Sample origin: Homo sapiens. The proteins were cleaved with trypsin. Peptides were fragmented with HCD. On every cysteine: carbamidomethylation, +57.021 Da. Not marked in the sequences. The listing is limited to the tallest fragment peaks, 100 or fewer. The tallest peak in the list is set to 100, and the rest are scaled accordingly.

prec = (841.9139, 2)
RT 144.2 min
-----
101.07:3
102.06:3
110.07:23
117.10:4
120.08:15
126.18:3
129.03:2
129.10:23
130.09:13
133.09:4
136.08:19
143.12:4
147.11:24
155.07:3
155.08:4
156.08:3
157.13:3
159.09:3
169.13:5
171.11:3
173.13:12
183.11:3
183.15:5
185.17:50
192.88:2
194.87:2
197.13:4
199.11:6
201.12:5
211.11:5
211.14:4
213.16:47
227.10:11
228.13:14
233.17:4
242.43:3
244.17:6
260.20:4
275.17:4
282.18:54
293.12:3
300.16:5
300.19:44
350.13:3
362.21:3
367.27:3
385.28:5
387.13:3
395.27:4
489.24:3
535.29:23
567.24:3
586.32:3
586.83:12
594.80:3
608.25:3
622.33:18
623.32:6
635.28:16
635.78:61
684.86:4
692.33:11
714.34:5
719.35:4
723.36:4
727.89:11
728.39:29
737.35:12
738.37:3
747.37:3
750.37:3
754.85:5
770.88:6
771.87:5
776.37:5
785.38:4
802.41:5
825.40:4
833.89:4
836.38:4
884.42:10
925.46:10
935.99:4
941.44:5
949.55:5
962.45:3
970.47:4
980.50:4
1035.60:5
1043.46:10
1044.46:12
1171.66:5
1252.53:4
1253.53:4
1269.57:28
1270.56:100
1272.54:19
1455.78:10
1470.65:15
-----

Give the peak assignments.
102.06: imm. E
120.08: imm. F
129.10: y1-18
130.09: y1-17
136.08: imm. Y
147.11: y1
183.15: internal LP-28
185.17: a2
199.11: internal PE-28
201.12: y2-17
211.14: internal LP
213.16: b2
227.10: internal PE
275.17: y3
282.18: b3-18
300.19: b3
350.13: internal FN[Deamidated]S
387.13: internal PEC
395.27: b4-18
535.29: y5
622.33: y6
635.78: y11^2
692.33: y12^2
737.35: y7
776.37: y14-18^2
884.42: y8
1044.46: y9
1252.53: y11-18
1253.53: y11-17
1270.56: y11
1470.65: y13

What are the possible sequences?
IVSLPECFN[Deamidated]SPYGAK
Reliability: highly likely, 90%
Runners-up: nothing close

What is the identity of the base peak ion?
The identity of the m/z 1270.56 peak is y11: the last 11 residues (PECFNSPYGAK), charge 1+.

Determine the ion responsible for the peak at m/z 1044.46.
mz=1044.46; ion=y9; description=the last 9 residues (CFNSPYGAK), charge 1+

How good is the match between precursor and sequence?
The m/z should be 841.9084 in theory, so the error is +6.6 ppm.

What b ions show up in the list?
b2 and b3.